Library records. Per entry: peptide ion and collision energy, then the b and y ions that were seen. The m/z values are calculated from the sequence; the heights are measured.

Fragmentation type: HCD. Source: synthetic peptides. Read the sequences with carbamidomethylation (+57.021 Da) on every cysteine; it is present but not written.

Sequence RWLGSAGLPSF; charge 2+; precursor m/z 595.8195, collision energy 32
166.086; I=17 y1
253.118; I=23 y2
350.171; I=71 y3
456.272; I=2 b3
469.764; I=2 b9++
513.293; I=2 b4
600.325; I=2 b5
671.362; I=4 b6
728.384; I=34 b7
841.468; I=100 b8
1025.553; I=6 b10

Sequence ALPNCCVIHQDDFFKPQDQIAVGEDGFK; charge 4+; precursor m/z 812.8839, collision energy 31
147.113; I=36 y1
185.128; I=44 b2
282.181; I=5 b3
294.181; I=15 y2
351.203; I=75 y3
466.230; I=26 y4
595.272; I=9 y5
652.294; I=88 y6
702.344; I=70 y13++
751.362; I=59 y7
766.391; I=27 y14++
772.018; I=6 b19+++
774.366; I=21 y20+++
822.399; I=100 y8
898.427; I=6 y23+++
913.460; I=10 y16++
935.483; I=32 y9
951.771; I=17 y24+++
970.973; I=8 y17++
989.785; I=20 y25+++
1022.136; I=23 y26+++
1028.487; I=11 y18++
1063.542; I=23 y10
1065.497; I=11 b9
1092.516; I=17 y19++
1157.523; I=6 b19++
1161.045; I=12 y20++
1178.569; I=24 y11
1217.587; I=9 y21++
1267.122; I=5 y22++
1306.627; I=5 y12
1403.680; I=68 y13
1531.775; I=5 y14

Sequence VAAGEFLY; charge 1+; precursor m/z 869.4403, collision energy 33
171.113; I=71 b2
182.081; I=27 y1
242.150; I=52 b3
295.165; I=65 y2
299.171; I=46 b4
428.214; I=78 b5
442.234; I=32 y3
575.282; I=100 b6
688.366; I=36 b7

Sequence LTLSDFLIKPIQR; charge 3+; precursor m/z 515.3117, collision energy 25
215.139; I=19 b2
507.827; I=5 y8++
513.314; I=8 y4
516.310; I=3 b9++
565.340; I=3 y9++
608.856; I=31 y10++
641.409; I=6 y5
665.398; I=100 y11++
715.922; I=48 y12++
754.493; I=4 y6
867.577; I=1 y7

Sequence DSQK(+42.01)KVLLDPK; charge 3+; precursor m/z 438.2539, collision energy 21
147.113; I=4 y1
203.066; I=7 b2
236.642; I=1 y4++
244.166; I=100 y2
293.184; I=4 y5++
315.166; I=11 b5++
359.193; I=4 y3
364.701; I=18 b6++
421.243; I=15 b7++
472.277; I=27 y4
477.785; I=8 b8++
491.818; I=5 y8++
535.298; I=10 b9++
555.848; I=11 y9++
585.361; I=43 y5
599.364; I=3 y10++
629.325; I=17 b5
684.429; I=6 y6
728.394; I=31 b6
841.478; I=10 b7

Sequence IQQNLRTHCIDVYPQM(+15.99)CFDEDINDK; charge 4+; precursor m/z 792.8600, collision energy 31
147.113; I=19 y1
242.150; I=13 b2
262.140; I=14 y2
376.183; I=20 y3
489.267; I=17 y4
576.291; I=10 b9++
597.336; I=10 b5
604.294; I=13 y5
632.833; I=8 b10++
690.346; I=100 b11++
733.336; I=16 y6
739.880; I=75 b12++
764.308; I=12 y12++
821.412; I=76 b13++
848.363; I=32 y7
869.938; I=8 b14++
933.968; I=20 b15++
1155.462; I=23 y9
1302.498; I=9 y10
1478.753; I=5 b12
1641.817; I=9 b13

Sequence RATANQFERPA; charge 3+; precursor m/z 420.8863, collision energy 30
187.108; I=21 y2
228.146; I=7 b2
257.640; I=15 b5++
310.164; I=3 y5++
321.670; I=8 b6++
329.193; I=12 b3
343.209; I=28 y3
400.230; I=34 b4
472.251; I=100 y4
514.273; I=42 b5
537.776; I=3 b9++
619.320; I=53 y5
642.332; I=30 b6
747.378; I=3 y6

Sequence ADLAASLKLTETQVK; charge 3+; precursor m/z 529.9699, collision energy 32
147.113; I=14 y1
187.071; I=29 b2
246.181; I=10 y2
300.155; I=29 b3
371.193; I=7 b4
374.240; I=3 y3
442.230; I=1 b5
473.782; I=16 y8++
475.287; I=13 y4
530.324; I=15 y9++
573.840; I=25 y10++
604.330; I=10 y5
609.359; I=77 y11++
644.877; I=100 y12++
701.419; I=56 y13++
705.378; I=33 y6
758.933; I=23 y14++
818.462; I=41 y7
883.525; I=1 b9
946.557; I=19 y8
1059.641; I=5 y9
1146.673; I=3 y10
1217.710; I=3 y11

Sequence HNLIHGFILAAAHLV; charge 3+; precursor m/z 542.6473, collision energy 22
118.086; I=13 y1
231.170; I=16 y2
308.172; I=23 b5++
336.682; I=26 b6++
368.229; I=10 y3
410.217; I=69 b7++
439.266; I=10 y4
466.759; I=100 b8++
510.303; I=27 y5
523.301; I=71 b9++
558.819; I=40 b10++
581.341; I=43 y6
594.338; I=21 b11++
629.856; I=19 b12++
694.425; I=42 y7
698.386; I=35 b13++
744.938; I=20 y14++
807.509; I=21 y8

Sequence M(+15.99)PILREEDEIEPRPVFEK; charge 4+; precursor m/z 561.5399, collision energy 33
147.113; I=30 y1
245.095; I=3 b2
276.155; I=2 y2
358.180; I=4 b3
423.224; I=4 y3
436.753; I=100 y7++
443.229; I=2 b7++
501.274; I=7 y8++
557.816; I=14 y9++
565.263; I=9 b9++
591.632; I=4 y14+++
619.345; I=7 y5
622.338; I=8 y10++
629.327; I=28 y15+++
667.021; I=25 y16+++
679.851; I=6 y11++
699.372; I=54 y17+++
872.499; I=9 y7
885.450; I=2 b7
910.964; I=7 b15++
984.498; I=4 b16++
1001.541; I=3 y8
1129.519; I=4 b9

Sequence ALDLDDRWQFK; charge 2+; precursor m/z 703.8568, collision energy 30
147.113; I=78 y1
185.128; I=62 b2
294.181; I=80 y2
300.155; I=100 b3
382.714; I=5 y5++
413.239; I=9 b4
422.240; I=9 y3
440.227; I=29 y6++
497.741; I=6 y7++
528.266; I=10 b5
554.283; I=94 y8++
557.270; I=8 b9++
608.319; I=12 y4
611.796; I=79 y9++
630.804; I=3 b10++
643.293; I=7 b6
668.338; I=59 y10++
764.420; I=40 y5
799.394; I=23 b7
879.447; I=53 y6
985.474; I=26 b8
994.474; I=67 y7
1107.558; I=37 y8
1113.532; I=92 b9
1222.585; I=96 y9
1260.601; I=35 b10

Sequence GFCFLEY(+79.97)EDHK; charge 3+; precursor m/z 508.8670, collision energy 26
147.113; I=5 y1
205.097; I=16 b2
284.172; I=12 y2
365.128; I=8 b3
386.139; I=2 y5++
399.199; I=1 y3
450.660; I=6 y6++
507.202; I=20 y7++
528.241; I=3 y4
580.737; I=43 y8++
660.752; I=100 y9++
771.271; I=15 y5
900.313; I=28 y6
1013.398; I=28 y7

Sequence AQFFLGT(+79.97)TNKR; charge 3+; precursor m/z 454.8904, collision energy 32
175.119; I=41 y1
200.103; I=100 b2
259.656; I=3 y4++
303.214; I=7 y2
347.171; I=11 b3
378.674; I=7 y6++
417.257; I=19 y3
435.216; I=35 y7++
508.750; I=26 y8++
518.305; I=33 y4
756.340; I=21 y6
869.424; I=24 y7

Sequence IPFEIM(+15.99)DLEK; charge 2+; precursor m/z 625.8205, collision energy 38
147.113; I=44 y1
211.144; I=21 b2
276.155; I=22 y2
358.213; I=5 b3
389.239; I=42 y3
487.255; I=38 b4
504.266; I=33 y4
569.278; I=48 y9++
651.302; I=41 y5
764.386; I=49 y6
862.401; I=20 b7
893.428; I=83 y7
1040.497; I=100 y8
1137.550; I=19 y9